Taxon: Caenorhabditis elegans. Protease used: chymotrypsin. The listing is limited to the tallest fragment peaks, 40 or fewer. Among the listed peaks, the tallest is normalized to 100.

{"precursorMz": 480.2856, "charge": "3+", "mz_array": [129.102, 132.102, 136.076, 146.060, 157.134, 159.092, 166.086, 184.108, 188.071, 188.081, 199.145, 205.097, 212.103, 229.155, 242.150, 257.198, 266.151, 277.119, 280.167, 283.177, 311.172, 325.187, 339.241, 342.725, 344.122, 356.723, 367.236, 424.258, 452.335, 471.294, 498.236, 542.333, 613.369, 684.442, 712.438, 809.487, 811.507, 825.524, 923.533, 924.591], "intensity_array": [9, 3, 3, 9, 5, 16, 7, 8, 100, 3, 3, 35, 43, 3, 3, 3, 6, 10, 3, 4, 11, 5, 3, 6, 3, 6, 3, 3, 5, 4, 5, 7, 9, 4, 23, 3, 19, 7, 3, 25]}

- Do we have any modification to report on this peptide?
  None to report.

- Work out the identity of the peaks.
  205.097 -> y1 | 257.198 -> b2 | 129.102 -> b2++ | 471.294 -> b4 | 542.333 -> b5 | 613.369 -> b6 | 712.438 -> b7 | 356.723 -> b7++ | 811.507 -> b8 | 924.591 -> b9 | 498.236 -> y4-NH3 | 684.442 -> a7 | 242.150 -> VAA internal | 311.172 -> PNV internal | 325.187 -> LPN internal | 424.258 -> VLPN internal | 159.092 -> imm. W

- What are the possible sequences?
  * KKDVAAVVLPNVW [near certain]

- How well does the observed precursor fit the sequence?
  The calculated m/z comes out at 480.2854, for an error of +0.4 ppm.

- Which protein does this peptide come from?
  4-coumarate--CoA ligase (acs-14, Q19339), residues 70 to 82.

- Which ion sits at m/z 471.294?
  That peak, m/z 471.294, is b4: the first 4 residues (KKDV), charge 1+.

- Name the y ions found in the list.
  y1.